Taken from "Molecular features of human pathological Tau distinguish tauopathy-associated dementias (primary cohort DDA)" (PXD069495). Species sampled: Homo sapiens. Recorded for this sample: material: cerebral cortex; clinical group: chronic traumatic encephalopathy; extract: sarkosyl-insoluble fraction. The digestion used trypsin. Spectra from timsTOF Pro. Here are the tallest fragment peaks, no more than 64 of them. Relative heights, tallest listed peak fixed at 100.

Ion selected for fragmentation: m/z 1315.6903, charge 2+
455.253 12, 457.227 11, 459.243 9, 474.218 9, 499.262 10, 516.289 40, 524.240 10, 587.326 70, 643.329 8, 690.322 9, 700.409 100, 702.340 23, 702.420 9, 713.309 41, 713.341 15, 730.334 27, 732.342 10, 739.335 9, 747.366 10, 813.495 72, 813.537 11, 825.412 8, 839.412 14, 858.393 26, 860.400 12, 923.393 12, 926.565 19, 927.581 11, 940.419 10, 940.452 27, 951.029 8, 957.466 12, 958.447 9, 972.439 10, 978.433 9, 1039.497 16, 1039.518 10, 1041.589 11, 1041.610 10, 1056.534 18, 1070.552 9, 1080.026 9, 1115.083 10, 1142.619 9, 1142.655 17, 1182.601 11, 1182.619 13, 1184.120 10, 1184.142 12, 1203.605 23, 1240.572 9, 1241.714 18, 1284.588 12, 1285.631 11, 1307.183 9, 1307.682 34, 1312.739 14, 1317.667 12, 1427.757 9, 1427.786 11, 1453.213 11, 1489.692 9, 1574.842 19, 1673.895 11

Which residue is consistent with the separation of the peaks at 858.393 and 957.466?
The distance between the peaks is 99.073, which fits the residue mass of valine (V), 99.068.

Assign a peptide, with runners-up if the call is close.
ATDTNNIQVVFDAVTDIIIANNLR
Assignment confidence: 99%

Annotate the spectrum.
y(6) (700.409), y(7) (813.495), y(5) (587.326), b(7)-NH3 (713.309), y(4) (516.289), b(7) (730.334), b(9)-NH3 (940.452), b(8) (858.393), a(7) (702.340), b(11) (1203.605), y(14) (1574.842), y(8) (926.565), b(10) (1056.534), y(11) (1241.714), y(10) (1142.655), b(10)-NH3 (1039.497), y(12) (1312.739), b(9) (957.466), y(15) (1673.895), y(13) (1427.786), y(4)-NH3 (499.262), y(9) (1041.610), precursor-NH3++ (1307.183), y(17)++ (951.029)

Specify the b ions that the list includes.
b7, b8, b9, b10 and b11.

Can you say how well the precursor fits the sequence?
The deviation from the calculated m/z of 1315.6928 is -1.9 ppm.

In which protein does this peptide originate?
Guanine nucleotide-binding protein G(o) subunit alpha (GNAO1, P09471), residues 326 to 349.

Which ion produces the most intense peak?
Identity of m/z 700.409: y(6) - the last 6 residues (IANNLR), charge 1+.